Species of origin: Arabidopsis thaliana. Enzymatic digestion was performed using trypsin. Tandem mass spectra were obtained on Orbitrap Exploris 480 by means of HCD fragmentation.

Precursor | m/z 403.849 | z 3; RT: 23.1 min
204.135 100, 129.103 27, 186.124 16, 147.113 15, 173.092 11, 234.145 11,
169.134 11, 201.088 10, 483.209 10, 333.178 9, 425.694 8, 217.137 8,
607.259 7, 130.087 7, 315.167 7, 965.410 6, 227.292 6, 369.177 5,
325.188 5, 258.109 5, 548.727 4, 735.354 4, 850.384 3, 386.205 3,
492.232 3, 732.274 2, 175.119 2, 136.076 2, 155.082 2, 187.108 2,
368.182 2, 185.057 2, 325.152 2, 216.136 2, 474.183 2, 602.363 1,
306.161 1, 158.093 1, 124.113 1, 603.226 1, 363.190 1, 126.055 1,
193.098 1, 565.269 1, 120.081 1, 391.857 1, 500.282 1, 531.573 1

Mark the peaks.
y1+ +K at 147.113 | y2+ +S at 234.145 | y3+ +E at 363.190 | y4+ +E at 492.232 | y5+ +D at 607.259 | y6+ +K at 735.354 | y6++ at 368.182 | y7+ +D at 850.384 | y7++ at 425.694 | y8+ +N[+0.9840] at 965.410 | y8++ at 483.209 | y9++ +M at 548.727 | y1-H2O+ at 129.103 | y1-NH3+ at 130.087 | y2-H2O+ at 216.136 | y3-H2O++ at 173.092 | a2+ at 217.137 | internal N[+0.9840]DKD at 474.183

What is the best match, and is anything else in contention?
IMN[+0.9840]DKDEESK
Estimated probability: 99%

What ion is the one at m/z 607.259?
The signal at m/z 607.259 corresponds to y5+, namely the last 5 residues (DEESK), charge 1+.

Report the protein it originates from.
Elongation factor Tu, chloroplastic (TUFA, P17745), residues 422 to 431 (other genes whose proteins hold it: 2).